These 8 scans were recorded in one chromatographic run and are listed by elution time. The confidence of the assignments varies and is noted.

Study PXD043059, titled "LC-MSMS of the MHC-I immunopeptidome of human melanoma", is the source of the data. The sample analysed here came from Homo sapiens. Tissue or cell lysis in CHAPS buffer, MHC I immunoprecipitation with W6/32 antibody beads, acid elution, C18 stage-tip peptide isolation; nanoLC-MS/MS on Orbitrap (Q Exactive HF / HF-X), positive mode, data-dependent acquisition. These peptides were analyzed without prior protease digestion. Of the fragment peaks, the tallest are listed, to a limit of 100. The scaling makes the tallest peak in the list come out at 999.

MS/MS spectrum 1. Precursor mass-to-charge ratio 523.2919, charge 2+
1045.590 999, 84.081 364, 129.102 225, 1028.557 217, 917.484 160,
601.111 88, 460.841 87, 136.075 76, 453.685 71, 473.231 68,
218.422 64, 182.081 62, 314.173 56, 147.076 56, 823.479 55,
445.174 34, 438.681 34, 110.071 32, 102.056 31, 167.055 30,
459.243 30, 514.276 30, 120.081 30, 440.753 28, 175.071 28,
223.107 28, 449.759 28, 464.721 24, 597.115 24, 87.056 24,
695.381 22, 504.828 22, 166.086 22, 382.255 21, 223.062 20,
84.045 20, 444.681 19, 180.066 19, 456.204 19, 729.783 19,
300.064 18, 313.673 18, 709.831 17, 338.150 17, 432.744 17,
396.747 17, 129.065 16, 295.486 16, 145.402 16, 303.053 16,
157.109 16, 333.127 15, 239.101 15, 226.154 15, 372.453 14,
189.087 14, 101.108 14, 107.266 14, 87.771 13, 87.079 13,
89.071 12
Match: KPRPKSEGF (0.80); or other (0.20)
Fragment matches: 84.045 Imm-E-H2O, 84.081 Imm-K-NH3, 101.108 a1, 102.056 Imm-E, 120.081 Imm-F, 166.086 y1, 223.107 y2, 226.154 b2, 382.255 b3, 440.753 b8++, 459.243 y8++, 823.479 b7, 917.484 y8

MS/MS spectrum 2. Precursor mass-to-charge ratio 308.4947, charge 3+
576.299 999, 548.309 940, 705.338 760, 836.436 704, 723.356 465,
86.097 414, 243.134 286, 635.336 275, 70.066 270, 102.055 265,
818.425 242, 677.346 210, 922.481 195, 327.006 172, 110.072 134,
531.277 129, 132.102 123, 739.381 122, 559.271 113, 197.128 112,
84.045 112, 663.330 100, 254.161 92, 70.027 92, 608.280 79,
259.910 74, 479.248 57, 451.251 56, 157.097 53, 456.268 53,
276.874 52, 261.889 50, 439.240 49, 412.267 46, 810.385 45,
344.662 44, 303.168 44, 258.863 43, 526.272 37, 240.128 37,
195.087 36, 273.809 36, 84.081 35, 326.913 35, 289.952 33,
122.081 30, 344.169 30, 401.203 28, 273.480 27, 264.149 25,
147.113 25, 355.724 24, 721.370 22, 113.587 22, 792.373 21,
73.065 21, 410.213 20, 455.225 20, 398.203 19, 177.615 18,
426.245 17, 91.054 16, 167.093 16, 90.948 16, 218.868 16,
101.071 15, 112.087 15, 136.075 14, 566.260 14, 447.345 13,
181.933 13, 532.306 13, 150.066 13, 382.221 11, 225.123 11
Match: no peptide assigned

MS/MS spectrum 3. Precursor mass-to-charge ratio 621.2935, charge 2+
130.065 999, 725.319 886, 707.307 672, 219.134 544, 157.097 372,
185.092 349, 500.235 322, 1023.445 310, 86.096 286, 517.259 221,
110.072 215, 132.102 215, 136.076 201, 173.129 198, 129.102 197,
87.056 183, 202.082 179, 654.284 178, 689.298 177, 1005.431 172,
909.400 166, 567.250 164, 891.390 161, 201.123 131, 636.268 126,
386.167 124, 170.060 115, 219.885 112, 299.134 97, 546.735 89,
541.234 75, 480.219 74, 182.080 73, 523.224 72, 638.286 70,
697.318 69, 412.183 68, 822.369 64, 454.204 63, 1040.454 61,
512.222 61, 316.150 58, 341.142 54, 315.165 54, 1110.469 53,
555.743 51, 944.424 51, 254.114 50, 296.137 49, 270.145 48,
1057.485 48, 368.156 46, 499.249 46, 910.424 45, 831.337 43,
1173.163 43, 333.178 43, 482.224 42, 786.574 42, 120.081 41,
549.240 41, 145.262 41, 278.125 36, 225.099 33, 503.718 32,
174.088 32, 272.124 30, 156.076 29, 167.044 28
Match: SPSSAHSAPSNSL (0.99)
PTMs: none | Mass error: +3.3 ppm | From protein: Neuron navigator 2 (NAV2, Q8IVL1) | Residues: 1393-1405
Fragment matches: 86.096 Imm-L/I, 87.056 Imm-N, 110.072 Imm-H, 132.102 y1, 157.097 a2, 174.088 internal SN-CO, 185.092 b2, 201.123 y2-H2O, 202.082 internal SN, 219.134 y2, 225.099 internal HS, 254.114 b3-H2O, 272.124 b3, 278.125 internal SAH-H2O, 296.137 internal SAH, 299.134 internal PSN, 315.165 y3-H2O, 316.150 y3-NH3, 333.178 y3, 341.142 b4-H2O, 386.167 internal PSNS, 412.183 b5-H2O, 480.219 internal PSSAH, 499.249 y5-H2O, 500.235 y5-NH3, 503.718 b11-NH3++, 512.222 b11++, 517.259 y5, 546.735 b12-H2O++, 549.240 b6-H2O, 555.743 b12++, 567.250 b6, 636.268 b7-H2O, 654.284 b7, 707.307 b8-H2O, 725.319 b8, 822.369 b9, 891.390 b10-H2O, 909.400 b10, 1005.431 b11-H2O, 1023.445 b11, 1040.454 y11-NH3, 1057.485 y11, 1110.469 b12

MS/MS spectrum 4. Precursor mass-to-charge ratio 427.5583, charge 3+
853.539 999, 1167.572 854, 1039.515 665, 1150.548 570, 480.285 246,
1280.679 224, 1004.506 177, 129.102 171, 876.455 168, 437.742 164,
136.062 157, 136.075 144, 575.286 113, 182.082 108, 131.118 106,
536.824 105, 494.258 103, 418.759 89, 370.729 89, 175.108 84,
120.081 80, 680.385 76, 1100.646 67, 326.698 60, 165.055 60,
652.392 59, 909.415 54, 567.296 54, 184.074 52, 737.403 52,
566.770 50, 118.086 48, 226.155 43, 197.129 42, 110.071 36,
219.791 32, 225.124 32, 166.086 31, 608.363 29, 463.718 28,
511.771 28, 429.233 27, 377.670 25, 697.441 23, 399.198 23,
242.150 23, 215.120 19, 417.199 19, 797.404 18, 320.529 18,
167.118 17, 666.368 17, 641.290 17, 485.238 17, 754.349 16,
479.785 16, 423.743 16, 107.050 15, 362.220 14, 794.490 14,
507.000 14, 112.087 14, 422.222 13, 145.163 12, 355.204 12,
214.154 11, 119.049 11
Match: LQIERERSSY (0.98)
PTMs: none | Mass error: +0.8 ppm | From protein: Protein phosphatase 1H (PPM1H, Q9ULR3) | Residues: 254-263
Fragment matches: 112.087 Imm-R-NH3, 136.075 Imm-Y, 182.082 y1, 214.154 a2, 225.124 b2-NH3, 242.150 b2, 399.198 y6++, 463.718 y7++, 575.286 y9-H2O++, 641.290 y5, 909.415 y7-NH3, 1039.515 y8, 1150.548 y9-NH3, 1167.572 y9

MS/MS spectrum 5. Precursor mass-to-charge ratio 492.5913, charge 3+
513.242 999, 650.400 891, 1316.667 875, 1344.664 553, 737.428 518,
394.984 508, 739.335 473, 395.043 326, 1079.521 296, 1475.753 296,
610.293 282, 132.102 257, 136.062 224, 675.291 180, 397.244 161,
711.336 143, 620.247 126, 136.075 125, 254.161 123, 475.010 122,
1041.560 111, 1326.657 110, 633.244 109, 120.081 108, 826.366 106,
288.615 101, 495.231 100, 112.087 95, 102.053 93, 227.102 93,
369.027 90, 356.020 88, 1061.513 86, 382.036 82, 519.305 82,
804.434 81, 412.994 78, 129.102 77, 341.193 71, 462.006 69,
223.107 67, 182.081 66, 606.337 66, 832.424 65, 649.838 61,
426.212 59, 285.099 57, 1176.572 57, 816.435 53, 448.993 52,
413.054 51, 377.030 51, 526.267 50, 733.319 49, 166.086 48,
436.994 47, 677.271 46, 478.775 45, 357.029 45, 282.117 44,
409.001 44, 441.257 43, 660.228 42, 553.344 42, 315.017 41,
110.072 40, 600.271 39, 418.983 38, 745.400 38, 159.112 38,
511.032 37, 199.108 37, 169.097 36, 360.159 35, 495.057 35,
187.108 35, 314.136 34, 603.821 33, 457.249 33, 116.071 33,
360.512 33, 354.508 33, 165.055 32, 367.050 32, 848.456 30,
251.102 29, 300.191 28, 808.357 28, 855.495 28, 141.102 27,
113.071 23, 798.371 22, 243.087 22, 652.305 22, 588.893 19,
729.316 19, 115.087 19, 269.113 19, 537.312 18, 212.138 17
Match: SPRGDPESPRPPAL (0.98)
PTMs: none | Mass error: -0.5 ppm | From protein: HCLS1-associated protein X-1 (HAX1, O00165) | Residues: 248-261
Fragment matches: 102.053 Imm-E, 112.087 Imm-R-NH3, 132.102 y1, 141.102 internal PA-CO, 169.097 internal PA, 199.108 internal PE-CO, 227.102 internal PE, 254.161 internal PR, 300.191 y3, 314.136 internal PES, 341.193 b3, 397.244 y4, 426.212 internal PRGD, 495.231 b5-H2O, 513.242 b5, 519.305 internal PRPPA, 553.344 y5, 610.293 b6, 650.400 y6, 652.305 internal PRGDPE, 737.428 y7, 739.335 b7, 798.371 a8, 808.357 b8-H2O, 826.366 b8, 848.456 y8-H2O, 1061.513 b10-H2O, 1079.521 b10, 1176.572 b11, 1316.667 a13, 1326.657 b13-H2O, 1344.664 b13, 1475.753 precursor

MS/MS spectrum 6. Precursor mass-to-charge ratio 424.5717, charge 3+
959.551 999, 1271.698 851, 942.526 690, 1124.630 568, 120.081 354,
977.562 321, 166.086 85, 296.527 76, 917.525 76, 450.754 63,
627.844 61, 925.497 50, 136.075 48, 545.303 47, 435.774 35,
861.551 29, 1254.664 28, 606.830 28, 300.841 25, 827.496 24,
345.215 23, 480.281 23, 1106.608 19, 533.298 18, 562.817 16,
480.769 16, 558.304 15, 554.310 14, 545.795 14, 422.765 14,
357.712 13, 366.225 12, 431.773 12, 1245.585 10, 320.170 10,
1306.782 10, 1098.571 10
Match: unassigned

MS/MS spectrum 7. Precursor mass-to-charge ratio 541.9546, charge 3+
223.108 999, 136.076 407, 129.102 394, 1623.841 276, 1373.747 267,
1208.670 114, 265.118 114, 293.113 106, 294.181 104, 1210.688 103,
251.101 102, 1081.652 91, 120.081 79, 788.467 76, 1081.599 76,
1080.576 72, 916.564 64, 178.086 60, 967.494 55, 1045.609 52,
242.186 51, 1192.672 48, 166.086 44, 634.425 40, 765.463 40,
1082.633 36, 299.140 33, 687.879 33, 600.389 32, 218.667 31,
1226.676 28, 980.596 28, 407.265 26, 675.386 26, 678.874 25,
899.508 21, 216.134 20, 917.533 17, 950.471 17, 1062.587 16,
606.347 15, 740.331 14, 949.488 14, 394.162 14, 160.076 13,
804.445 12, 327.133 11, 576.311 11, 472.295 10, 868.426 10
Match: SYYETSKMKVLKF (0.99)
PTMs: none | Mass error: +2.6 ppm | From protein: Melanoma-associated antigen D2 (MAGED2, Q9UNF1) | Residues: 447-459
Fragment matches: 120.081 Imm-F, 136.076 Imm-Y, 166.086 y1, 216.134 internal SK, 223.108 a2, 242.186 internal LK, 251.101 b2, 265.118 internal YE-CO, 293.113 internal YE, 294.181 y2, 299.140 internal YY-CO, 327.133 internal YY, 394.162 internal YET, 407.265 y3, 472.295 internal MKVL, 634.425 y5, 765.463 y6, 980.596 y8, 1081.652 y9, 1192.672 y10-H2O, 1210.688 y10, 1373.747 y11, 1623.841 precursor

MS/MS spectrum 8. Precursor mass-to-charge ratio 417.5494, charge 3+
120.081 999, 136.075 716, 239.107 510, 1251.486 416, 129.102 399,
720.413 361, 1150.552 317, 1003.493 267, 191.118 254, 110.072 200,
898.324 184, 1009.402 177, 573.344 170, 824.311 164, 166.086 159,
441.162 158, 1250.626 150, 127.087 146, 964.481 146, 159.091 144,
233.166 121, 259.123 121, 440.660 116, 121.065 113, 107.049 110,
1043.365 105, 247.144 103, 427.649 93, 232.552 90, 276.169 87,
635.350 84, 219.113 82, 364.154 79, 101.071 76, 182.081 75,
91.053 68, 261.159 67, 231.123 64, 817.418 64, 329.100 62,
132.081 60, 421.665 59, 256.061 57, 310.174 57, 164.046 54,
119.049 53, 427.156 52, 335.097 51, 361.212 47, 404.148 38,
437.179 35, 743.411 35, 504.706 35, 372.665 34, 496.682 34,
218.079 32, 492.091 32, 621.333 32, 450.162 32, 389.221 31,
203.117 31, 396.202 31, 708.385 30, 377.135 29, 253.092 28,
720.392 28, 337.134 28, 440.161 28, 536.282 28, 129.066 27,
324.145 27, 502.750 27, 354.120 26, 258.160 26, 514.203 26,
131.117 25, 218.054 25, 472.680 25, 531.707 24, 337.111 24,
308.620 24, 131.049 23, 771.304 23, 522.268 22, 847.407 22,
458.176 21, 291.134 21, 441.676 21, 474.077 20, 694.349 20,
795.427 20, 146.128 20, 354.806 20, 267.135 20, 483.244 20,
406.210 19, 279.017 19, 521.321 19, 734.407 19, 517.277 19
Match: no reliable match